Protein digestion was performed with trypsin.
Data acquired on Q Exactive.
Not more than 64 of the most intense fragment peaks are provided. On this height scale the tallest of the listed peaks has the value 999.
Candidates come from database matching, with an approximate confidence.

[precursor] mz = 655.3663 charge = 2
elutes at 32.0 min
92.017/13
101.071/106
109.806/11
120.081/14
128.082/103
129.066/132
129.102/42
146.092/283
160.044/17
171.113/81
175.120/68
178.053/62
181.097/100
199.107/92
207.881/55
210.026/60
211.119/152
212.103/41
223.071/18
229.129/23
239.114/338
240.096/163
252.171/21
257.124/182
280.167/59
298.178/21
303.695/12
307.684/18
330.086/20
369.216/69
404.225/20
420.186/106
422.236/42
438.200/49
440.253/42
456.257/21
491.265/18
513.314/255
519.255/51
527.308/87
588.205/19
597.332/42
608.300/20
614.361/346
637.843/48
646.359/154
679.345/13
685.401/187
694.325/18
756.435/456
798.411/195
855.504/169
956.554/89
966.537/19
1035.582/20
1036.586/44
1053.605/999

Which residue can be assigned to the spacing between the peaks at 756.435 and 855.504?
A gap of 99.069 fits valine (V), residue mass 99.068.

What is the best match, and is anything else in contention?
{"QQPTVAAPIASAR": 0.99}

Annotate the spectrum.
175.120 y1 | 404.225 y4 | 614.361 y6 | 307.684 y6++ | 685.401 y7 | 756.435 y8 | 855.504 y9 | 956.554 y10 | 1053.605 y11 | 527.308 y11++ | 257.124 b2 | 597.332 y6-NH3 | 1036.586 y11-NH3 | 239.114 b2-H2O | 240.096 b2-NH3 | 438.200 b4-NH3 | 608.300 b6-NH3 | 679.345 b7-NH3 | 101.071 a1 | 229.129 a2 | 646.359 parent-H2O++ | 171.113 VA internal | 181.097 PT-H2O internal | 199.107 PT internal | 280.167 PTV-H2O internal | 298.178 PTV internal | 369.216 PTVA internal | 440.253 PTVAA internal